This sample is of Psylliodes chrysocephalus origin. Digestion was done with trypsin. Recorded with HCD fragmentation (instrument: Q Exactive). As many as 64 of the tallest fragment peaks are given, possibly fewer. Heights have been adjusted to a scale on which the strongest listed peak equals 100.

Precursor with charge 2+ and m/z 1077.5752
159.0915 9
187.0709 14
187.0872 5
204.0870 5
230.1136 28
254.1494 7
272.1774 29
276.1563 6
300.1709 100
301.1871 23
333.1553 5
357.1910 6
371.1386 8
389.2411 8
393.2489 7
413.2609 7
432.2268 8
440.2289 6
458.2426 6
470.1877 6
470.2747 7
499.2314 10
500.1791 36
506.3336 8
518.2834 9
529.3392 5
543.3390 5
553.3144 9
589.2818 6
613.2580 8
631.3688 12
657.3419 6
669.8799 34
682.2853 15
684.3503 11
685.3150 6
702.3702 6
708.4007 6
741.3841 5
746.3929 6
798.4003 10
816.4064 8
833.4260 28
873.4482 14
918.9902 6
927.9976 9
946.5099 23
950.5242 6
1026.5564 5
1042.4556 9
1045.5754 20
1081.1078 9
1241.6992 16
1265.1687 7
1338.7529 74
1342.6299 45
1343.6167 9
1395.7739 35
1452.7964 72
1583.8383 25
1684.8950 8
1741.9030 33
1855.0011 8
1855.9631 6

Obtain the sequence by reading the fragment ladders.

Since the precursor at m/z 1077.5752 has charge 2+, its neutral mass is 2153.136 Da.

With water plus a proton (19.018) as the starting point, the y ladder from the C-terminus reads:
y2 276.1563: +257.1385 = possibly E + K, or R + T (order not shown)
y3 389.2411: +113.0848 = L/I
y4 518.2834: +129.0423 = E
y5 631.3688: +113.0854 = L/I
y6 746.3929: +115.0241 = D
y7 833.4260: +87.0331 = S
y8 946.5099: +113.0839 = L/I
y9 1045.5754: +99.0655 = V
y11 1241.6992: +196.1238 = possibly P + V (order not shown)
y12 1338.7529: +97.0537 = P
y13 1395.7739: +57.0210 = G
y14 1452.7964: +57.0225 = G
y15 1583.8383: +131.0419 = M
y16 1684.8950: +101.0567 = T
y17 1741.9030: +57.0080 = G
y18 1855.0011: +113.0981 = L/I
Intact peptide (MH+) less the final y ion: 299.14 = a gap that this step does not resolve

b ladder, starting at 1.007 for a proton, read from the N-terminus:
b2 300.1709: +299.1636 = possibly L/I + W (order not shown)
b4 470.2747: +170.1038 = possibly A + V, or G + L/I (order not shown)
b6 702.3702: +232.0955 = possibly M + T (order not shown)
b 816.4064: +114.0362 = a mass that would fit N, or G + G

From these steps alone: <gap 299.1636>LGTMGGP<gap 196.1238>VLSDLEL<gap 257.1385>. L = Leu or Ile.

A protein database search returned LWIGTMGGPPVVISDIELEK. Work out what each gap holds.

299.1636 = LW (calculated 299.163)
196.1238 = PV (calculated 196.121)
257.1385 = EK (calculated 257.138)
The peptide's calculated mass is 2153.144 Da.

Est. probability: 99%
Explained peaks:
159.0915	imm. W
272.1774	a_2
276.1563	y_2
300.1709	b_2
357.1910	int(WIG)
389.2411	y_3
393.2489	int(PPVV)
458.2426	int(WIGT)
470.2747	b_4
506.3336	int(PPVVI)
518.2834	y_4
553.3144	b_5-H2O
631.3688	y_5
669.8799	y_12²⁺
684.3503	b_6-H2O
702.3702	b_6
741.3841	b_7-H2O
746.3929	y_6
798.4003	b_8-H2O
816.4064	b_8
833.4260	y_7
918.9902	y_18-H2O²⁺
927.9976	y_18²⁺
946.5099	y_8
1045.5754	y_9
1241.6992	y_11
1338.7529	y_12
1395.7739	y_13
1452.7964	y_14
1583.8383	y_15
1684.8950	y_16
1741.9030	y_17
1855.0011	y_18